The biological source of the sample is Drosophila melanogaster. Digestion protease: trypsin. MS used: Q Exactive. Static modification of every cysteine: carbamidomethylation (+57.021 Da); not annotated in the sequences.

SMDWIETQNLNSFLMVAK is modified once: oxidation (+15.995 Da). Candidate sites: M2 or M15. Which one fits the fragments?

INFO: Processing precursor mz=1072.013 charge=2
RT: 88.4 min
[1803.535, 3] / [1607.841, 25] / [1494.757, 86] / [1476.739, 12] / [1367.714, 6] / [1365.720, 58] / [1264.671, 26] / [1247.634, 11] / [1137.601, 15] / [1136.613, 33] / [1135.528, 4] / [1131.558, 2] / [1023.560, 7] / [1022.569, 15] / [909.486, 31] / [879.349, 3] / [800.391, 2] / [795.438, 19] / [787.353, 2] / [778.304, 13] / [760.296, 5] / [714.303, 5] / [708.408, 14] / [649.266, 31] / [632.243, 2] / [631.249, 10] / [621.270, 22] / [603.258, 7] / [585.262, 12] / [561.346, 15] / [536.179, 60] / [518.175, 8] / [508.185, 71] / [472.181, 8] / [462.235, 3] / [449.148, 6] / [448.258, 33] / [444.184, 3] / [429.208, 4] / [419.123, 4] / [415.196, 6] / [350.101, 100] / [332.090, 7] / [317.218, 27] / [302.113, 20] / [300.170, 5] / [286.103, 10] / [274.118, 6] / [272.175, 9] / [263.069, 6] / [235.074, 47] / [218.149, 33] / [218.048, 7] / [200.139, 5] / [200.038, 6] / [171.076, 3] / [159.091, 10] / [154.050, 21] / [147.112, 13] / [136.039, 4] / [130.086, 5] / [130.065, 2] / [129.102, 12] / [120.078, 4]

So it is M2: SM[+15.9949]DWIETQNLNSFLMVAK. The evidence from b3 at 350.101, b4 at 536.179 and y13 at 1494.757 fits M2 and not M15.

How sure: 0.99
Matched peaks:
ion	m/z
Imm-F	120.078
y1-H2O	129.102
y1-NH3	130.086
y1	147.112
Imm-W	159.091
b2-CH4SO	171.076
y2-H2O	200.139
y2	218.149
b2	235.074
int(M[+15.9949]D)	263.069
int(WI-CO)	272.175
int(DW-CO)	274.118
b3-CH4SO	286.103
int(WI)	300.170
int(DW)	302.113
y3	317.218
b3-H2O	332.090
b3	350.101
int(DWI)	415.196
int(NLNS)	429.208
y4	448.258
int(M[+15.9949]DW)	449.148
int(LNSF)	462.235
b4-CH4SO	472.181
a4	508.185
b4-H2O	518.175
b4	536.179
y5	561.346
b5-CH4SO	585.262
a5	621.270
b5-H2O	631.249
b5	649.266
y6	708.408
b6-CH4SO	714.303
b6-H2O	760.296
b6	778.304
y7	795.438
b7	879.349
y8	909.486
y9	1022.569
y10	1136.613
y11-NH3	1247.634
y11	1264.671
y12	1365.720
y13-H2O	1476.739
y13	1494.757
y14	1607.841